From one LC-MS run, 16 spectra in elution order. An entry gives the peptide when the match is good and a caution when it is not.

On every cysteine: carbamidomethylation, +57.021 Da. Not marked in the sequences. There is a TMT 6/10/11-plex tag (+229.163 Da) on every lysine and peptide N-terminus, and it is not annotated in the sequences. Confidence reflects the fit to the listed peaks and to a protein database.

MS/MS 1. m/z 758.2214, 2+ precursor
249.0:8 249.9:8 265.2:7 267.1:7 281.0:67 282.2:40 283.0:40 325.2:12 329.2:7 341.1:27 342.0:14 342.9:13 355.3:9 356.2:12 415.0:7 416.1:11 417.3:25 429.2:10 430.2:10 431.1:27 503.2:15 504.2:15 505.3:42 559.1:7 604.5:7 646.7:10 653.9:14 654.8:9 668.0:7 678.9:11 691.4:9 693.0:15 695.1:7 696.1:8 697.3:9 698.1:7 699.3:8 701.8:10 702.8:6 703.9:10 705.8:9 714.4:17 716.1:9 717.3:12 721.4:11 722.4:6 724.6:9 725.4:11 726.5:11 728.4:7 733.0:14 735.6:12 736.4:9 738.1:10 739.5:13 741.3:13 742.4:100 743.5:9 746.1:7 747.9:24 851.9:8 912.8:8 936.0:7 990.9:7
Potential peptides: unknown

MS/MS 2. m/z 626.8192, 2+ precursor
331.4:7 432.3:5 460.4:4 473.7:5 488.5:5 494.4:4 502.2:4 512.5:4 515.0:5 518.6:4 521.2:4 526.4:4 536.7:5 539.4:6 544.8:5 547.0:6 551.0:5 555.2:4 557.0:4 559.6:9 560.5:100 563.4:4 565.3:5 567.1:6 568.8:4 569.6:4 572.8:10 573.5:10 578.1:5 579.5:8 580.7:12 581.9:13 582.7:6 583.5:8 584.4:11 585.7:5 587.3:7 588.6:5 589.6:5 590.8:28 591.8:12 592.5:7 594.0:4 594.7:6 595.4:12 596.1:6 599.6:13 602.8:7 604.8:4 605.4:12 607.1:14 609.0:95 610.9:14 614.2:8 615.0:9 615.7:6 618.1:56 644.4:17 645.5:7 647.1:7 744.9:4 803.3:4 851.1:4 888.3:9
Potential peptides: no peptide assigned

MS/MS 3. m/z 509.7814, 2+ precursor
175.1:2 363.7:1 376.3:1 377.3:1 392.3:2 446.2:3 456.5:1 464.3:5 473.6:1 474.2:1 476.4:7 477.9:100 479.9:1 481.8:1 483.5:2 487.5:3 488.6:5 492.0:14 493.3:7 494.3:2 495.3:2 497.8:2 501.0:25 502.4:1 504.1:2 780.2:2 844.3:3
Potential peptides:
1. M[+15.9949]VPSSPR (possible)
Peak identities:
y1 175.1
y4 446.2
b2 476.4
precursor-H2O++ 501.0
b6 844.3

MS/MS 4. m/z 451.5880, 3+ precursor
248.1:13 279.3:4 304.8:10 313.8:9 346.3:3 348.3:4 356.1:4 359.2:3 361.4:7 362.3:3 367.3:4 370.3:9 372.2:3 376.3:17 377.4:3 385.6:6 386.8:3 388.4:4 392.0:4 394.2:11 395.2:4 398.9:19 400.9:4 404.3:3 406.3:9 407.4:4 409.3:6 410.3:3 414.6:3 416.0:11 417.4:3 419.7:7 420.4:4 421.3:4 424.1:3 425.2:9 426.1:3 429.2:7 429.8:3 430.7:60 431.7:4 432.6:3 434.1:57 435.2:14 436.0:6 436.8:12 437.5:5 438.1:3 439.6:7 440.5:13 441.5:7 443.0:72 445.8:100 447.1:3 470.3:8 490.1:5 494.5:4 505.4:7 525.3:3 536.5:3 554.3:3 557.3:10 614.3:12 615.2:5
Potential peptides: unknown

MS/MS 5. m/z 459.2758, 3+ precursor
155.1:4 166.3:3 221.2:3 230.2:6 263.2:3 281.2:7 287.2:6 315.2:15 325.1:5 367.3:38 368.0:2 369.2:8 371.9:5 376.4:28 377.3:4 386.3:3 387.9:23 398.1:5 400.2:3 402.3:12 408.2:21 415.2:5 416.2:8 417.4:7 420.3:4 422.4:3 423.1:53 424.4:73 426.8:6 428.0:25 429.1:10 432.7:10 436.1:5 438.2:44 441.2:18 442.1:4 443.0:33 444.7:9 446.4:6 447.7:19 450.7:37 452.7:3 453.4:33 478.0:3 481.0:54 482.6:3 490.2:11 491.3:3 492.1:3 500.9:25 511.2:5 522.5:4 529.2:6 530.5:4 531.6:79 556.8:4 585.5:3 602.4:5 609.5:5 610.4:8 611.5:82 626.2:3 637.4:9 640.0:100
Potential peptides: no confident match

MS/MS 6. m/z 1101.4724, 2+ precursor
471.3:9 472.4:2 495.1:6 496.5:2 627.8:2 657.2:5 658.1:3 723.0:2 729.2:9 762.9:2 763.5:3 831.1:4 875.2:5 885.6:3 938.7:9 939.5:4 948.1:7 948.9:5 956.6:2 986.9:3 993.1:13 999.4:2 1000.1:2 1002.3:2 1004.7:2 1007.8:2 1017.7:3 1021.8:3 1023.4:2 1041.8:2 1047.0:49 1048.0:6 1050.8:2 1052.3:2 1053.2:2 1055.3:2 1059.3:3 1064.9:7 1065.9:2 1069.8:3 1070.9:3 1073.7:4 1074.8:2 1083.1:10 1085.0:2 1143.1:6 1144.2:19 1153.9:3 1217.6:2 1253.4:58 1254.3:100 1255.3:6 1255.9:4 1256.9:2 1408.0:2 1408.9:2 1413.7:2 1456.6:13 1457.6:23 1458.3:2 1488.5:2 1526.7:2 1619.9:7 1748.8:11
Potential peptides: no confident match

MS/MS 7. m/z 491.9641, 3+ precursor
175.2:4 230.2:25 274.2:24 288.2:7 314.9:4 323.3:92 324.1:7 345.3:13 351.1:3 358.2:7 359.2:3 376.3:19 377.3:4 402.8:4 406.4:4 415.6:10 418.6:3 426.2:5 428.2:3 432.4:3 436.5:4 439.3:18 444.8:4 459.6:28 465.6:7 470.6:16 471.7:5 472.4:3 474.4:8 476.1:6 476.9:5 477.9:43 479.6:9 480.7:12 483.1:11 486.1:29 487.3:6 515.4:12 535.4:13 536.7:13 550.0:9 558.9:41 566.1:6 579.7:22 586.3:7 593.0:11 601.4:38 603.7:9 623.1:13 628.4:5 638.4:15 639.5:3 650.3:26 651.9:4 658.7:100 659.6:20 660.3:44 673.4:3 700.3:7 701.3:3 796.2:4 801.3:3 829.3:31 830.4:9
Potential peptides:
1. QEVNELRK (likely)
Peak identities:
y3++ 323.3
b1 358.2
y1 376.3
y1 isotope 377.3
b5++ 415.6
y5++ 444.8
precursor-H2O+++ 486.1
y2-NH3 515.4
b7++ or y7-H2O++ 550.0
y7++ 558.9
b3 586.3
b4 700.3
b4 isotope 701.3
b5 829.3
b5 isotope 830.4

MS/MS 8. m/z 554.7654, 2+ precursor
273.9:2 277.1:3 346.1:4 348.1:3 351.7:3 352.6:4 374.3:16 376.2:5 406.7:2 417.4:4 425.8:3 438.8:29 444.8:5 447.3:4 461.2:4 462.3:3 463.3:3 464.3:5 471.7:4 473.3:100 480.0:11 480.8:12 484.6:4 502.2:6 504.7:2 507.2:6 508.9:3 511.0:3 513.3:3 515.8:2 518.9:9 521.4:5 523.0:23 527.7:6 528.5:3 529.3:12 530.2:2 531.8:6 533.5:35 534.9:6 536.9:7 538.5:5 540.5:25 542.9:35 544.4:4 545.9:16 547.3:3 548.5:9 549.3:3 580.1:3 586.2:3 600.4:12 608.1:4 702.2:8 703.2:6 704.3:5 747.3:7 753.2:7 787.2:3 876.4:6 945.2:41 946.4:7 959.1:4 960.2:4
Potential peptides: no reliable match

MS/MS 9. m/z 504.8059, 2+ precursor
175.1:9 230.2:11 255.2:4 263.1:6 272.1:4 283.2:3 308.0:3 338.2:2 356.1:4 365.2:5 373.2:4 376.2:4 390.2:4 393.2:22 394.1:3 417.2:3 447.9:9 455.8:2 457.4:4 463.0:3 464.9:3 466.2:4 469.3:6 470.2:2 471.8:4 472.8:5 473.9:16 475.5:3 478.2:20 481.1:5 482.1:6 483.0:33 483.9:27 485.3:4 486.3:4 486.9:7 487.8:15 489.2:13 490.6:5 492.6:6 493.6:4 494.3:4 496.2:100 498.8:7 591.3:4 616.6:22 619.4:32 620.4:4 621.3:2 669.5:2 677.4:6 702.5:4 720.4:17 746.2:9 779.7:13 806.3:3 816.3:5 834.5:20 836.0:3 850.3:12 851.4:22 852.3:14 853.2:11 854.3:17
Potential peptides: not identified

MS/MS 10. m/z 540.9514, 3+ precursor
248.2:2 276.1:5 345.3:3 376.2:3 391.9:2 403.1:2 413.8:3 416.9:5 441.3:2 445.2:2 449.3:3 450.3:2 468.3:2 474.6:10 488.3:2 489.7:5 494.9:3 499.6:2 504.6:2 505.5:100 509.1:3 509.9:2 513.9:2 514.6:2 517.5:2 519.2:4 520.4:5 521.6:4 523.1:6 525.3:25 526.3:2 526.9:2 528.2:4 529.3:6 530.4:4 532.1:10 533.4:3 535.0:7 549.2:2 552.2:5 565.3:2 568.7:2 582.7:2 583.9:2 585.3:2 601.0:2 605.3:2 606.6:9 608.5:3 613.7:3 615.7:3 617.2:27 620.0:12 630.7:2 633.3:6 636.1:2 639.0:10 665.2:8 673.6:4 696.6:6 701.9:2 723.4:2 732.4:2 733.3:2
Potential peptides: unknown

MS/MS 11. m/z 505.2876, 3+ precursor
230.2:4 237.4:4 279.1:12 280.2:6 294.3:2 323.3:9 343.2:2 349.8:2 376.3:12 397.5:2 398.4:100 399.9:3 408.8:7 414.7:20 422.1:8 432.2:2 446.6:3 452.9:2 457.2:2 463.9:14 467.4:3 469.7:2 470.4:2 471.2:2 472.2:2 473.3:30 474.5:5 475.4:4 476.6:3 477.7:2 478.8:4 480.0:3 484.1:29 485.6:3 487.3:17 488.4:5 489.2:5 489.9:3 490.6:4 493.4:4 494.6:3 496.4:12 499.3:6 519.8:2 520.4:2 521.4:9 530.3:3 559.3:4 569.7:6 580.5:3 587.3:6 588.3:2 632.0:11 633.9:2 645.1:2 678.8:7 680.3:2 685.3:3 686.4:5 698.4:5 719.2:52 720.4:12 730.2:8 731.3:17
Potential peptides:
1. TNPRNNDPK (unlikely)
Peak identities:
y1 376.3
b6++ 463.9
y2 473.3
y2 isotope 474.5
y6++ 487.3
b7++ 521.4
b4 698.4

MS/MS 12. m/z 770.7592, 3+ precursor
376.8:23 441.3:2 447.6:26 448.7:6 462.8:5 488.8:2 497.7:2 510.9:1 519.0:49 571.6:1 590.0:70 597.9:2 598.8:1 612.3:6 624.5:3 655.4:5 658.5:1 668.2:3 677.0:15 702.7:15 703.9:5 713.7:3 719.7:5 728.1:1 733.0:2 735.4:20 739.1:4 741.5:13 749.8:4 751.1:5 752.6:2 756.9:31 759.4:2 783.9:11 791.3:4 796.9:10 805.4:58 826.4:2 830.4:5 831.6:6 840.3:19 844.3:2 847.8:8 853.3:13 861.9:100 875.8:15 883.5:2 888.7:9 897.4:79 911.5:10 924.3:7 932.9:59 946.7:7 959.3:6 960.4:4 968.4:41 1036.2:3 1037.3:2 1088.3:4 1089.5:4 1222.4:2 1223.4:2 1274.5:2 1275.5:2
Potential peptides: no confident match

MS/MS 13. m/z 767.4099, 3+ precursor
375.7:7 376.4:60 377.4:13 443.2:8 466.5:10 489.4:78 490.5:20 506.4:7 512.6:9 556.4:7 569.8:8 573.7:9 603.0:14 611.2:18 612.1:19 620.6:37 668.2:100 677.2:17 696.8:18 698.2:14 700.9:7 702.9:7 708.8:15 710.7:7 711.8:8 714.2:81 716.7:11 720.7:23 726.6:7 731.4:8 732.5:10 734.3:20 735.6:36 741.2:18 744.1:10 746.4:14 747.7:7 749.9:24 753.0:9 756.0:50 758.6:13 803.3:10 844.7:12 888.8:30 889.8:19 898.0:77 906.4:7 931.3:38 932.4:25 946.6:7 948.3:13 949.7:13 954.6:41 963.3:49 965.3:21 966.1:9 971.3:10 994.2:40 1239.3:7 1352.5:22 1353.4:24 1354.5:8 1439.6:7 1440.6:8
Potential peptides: no reliable match

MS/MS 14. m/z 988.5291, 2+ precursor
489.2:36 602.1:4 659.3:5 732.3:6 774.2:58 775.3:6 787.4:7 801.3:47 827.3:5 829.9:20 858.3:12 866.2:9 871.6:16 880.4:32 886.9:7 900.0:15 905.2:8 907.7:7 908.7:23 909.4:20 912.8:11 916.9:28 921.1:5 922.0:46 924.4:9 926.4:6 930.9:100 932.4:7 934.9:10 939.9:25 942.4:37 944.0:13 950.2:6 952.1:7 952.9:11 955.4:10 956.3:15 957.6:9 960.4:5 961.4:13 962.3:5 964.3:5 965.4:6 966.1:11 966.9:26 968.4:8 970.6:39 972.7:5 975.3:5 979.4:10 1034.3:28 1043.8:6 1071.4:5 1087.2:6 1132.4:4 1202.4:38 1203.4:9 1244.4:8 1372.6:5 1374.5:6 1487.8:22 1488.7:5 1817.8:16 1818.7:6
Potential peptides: unknown

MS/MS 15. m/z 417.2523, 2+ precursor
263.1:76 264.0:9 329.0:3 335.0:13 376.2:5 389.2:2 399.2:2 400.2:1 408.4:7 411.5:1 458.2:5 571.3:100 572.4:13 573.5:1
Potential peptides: unassigned

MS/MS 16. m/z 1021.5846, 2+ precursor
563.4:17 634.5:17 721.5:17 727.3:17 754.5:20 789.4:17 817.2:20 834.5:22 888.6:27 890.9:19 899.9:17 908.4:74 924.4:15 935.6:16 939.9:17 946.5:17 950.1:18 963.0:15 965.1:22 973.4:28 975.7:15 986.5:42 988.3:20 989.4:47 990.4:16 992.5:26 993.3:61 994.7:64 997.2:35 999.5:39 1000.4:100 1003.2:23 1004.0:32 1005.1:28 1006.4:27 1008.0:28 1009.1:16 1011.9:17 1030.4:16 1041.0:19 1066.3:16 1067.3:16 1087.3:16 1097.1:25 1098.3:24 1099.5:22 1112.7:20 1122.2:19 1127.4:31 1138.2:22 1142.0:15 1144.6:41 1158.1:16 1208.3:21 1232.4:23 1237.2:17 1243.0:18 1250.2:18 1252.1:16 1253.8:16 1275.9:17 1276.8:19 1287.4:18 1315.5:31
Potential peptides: unknown

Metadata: The sample analysed here came from Homo sapiens. Experimental condition: run type: fraction series; material: hiPSC-derived pancreatic endocrine cells and adult pancreatic islets (mixed in TMT pool); extract: basic pH reversed-phase peptide fraction. Proteolytic enzyme: trypsin. Setup: Orbitrap Fusion, CID. Expect fragment mass errors of up to 0.5 m/z.